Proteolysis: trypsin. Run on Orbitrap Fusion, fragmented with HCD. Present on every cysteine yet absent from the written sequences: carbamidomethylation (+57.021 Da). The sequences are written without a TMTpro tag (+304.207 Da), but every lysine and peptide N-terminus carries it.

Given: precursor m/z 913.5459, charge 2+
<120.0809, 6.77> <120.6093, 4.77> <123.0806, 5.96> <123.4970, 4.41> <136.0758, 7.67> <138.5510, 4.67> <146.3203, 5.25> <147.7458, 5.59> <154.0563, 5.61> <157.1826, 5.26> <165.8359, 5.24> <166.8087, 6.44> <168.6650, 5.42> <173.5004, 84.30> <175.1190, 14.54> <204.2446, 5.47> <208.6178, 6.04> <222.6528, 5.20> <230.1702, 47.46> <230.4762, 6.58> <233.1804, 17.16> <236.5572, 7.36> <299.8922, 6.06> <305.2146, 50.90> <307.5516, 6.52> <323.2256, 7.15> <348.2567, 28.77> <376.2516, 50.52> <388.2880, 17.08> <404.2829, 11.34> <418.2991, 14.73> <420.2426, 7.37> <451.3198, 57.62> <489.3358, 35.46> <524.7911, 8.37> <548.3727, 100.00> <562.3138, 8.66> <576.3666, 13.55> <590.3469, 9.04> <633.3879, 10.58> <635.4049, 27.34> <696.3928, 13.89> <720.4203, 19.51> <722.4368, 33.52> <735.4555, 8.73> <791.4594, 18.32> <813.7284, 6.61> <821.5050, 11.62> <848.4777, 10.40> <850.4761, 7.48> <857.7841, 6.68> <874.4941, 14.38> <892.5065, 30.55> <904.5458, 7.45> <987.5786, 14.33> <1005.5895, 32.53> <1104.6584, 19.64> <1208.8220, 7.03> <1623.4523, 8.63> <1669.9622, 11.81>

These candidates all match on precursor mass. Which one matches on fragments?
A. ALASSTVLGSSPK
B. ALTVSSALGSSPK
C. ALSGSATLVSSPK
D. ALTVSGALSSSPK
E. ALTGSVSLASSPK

C fits best. Compare the matched b and y ions: 8 for A, 7 for B, 14 for C, 8 for D and 8 for E.

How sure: almost certain
Assigned peaks: 305.21 tag ion, 348.26 a1, 376.25 b1, 451.32 y1, 489.34 b2, 548.37 y2, 576.37 b3, 633.39 b4, 635.40 y3, 720.42 b5, 722.44 y4, 791.46 b6, 821.51 y5, 874.49 b7-H2O, 892.51 b7, 904.55 prec-H2O^2, 987.58 b8-H2O, 1005.59 b8, 1104.66 b9